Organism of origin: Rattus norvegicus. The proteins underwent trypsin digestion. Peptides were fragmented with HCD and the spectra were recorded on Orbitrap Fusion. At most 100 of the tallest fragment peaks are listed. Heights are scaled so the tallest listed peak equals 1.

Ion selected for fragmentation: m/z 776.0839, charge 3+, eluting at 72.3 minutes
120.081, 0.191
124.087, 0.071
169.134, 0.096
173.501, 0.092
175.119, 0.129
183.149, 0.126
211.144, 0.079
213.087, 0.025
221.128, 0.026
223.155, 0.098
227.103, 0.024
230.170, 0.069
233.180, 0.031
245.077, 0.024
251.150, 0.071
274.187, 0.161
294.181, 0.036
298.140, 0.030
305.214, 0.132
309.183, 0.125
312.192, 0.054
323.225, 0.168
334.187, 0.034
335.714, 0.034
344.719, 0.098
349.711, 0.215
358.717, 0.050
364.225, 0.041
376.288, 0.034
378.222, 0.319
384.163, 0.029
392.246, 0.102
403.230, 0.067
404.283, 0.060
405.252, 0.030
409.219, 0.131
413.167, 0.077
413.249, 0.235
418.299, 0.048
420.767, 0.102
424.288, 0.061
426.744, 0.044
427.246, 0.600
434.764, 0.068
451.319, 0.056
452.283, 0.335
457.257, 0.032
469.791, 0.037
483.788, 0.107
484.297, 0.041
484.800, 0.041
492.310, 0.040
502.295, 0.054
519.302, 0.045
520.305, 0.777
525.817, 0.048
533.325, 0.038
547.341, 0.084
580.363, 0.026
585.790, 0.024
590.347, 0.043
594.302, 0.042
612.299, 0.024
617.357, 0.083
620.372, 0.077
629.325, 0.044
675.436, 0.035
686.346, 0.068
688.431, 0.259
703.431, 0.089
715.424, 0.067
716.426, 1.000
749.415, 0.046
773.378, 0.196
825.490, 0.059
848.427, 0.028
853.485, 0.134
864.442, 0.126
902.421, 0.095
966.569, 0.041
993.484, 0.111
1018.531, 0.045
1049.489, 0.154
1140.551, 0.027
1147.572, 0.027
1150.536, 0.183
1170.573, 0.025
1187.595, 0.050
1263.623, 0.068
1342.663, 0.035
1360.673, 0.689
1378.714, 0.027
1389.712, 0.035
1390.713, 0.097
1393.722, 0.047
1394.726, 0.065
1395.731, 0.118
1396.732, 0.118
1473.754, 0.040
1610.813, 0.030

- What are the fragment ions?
  - y1+ +R, 175.119
- y2+ +V, 274.187
- y3+ +E, 403.230
- y5+ +PE, 629.325
- y6+ +G, 686.346
- y7+ +S, 773.378
- y8+ +E, 902.421
- y9+ +F, 1049.489
- y10+ +T, 1150.536
- y11+ +L, 1263.623
- y12+ +P, 1360.673
- y13+ +L, 1473.754
- y14+ +H, 1610.813
- b1+ +(+304.21)-S, 392.246
- b2+ +Q, 520.305
- b3+ +P, 617.357
- b4+ +V, 716.426
- b5+ +H, 853.485
- b5++, 427.246
- b6+ +L, 966.569
- b6++, 483.788
- y5-NH3+, 612.299
- y12-H2O+, 1342.663
- b2-H2O+, 502.295
- a2+, 492.310
- a4+, 688.431
- a5+, 825.490
- int. LP-CO, 183.149
- int. LP, 211.144
- int. HL-CO, 223.155
- int. PE, 227.103
- int. HL, 251.150
- int. PLT-H2O, 294.181
- int. PLT, 312.192
- int. PVH, 334.187
- int. GPEE, 413.167
- imm F, 120.081
- cleaved tag, 305.214

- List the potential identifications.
  (+304.21)-SQPVHLPLTFESGPEEVR 99%

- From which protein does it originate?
  Epidermal growth factor receptor kinase substrate 8-like protein 2 (Eps8l2_predicted, A6HXU8), residues 634 to 651; it is shared, with other genes numbering 1.

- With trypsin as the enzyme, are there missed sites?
  None.